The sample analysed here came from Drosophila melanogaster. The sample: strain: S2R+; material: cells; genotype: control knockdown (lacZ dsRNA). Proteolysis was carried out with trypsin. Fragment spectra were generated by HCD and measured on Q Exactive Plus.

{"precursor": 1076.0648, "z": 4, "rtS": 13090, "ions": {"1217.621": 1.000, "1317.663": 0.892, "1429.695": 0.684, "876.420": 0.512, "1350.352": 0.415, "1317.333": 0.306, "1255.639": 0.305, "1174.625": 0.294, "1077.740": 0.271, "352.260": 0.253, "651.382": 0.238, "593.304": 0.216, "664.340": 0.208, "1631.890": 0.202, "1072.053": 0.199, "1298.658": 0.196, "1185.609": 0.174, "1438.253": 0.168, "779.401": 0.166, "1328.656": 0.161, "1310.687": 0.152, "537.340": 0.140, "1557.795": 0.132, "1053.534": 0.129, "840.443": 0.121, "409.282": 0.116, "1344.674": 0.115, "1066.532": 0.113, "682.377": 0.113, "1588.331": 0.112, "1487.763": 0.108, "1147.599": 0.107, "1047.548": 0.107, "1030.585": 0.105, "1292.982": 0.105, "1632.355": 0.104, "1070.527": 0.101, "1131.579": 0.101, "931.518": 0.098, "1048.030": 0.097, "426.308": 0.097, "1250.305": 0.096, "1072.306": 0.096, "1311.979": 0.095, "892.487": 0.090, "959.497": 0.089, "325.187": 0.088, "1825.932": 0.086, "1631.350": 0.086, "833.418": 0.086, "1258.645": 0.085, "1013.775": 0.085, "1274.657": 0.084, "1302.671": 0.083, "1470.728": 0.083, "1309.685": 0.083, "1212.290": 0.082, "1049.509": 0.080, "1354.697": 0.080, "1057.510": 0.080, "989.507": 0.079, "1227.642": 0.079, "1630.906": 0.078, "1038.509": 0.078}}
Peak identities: 352.260 -> b3+; 409.282 -> b4+; 537.340 -> b5+; 593.304 -> y5+; 651.382 -> b6+; 664.340 -> y6+; 779.401 -> y14++; 876.420 -> y8+; 892.487 -> y16++; 989.507 -> y9+; 1072.053 -> b19-H2O++; 1217.621 -> y11+; 1255.639 -> y33+++; 1309.685 -> y23++; 1317.333 -> y35+++; 1317.663 -> y35+++ iso1; 1350.352 -> y36+++; 1429.695 -> y13+; 1438.253 -> y25++; 1487.763 -> y26++; 1557.795 -> y14+; 1631.350 -> y29++; 1825.932 -> y32++
Ranked matches:
1. [Delta:H(2)C(2)]-LLVGQNPYESSLVEQTFTKLEDLIKPDEVLPDASPAYR	less likely, 35%
2. anything else	more likely than not, 65%
Precursor neutral mass: 4300.230 Da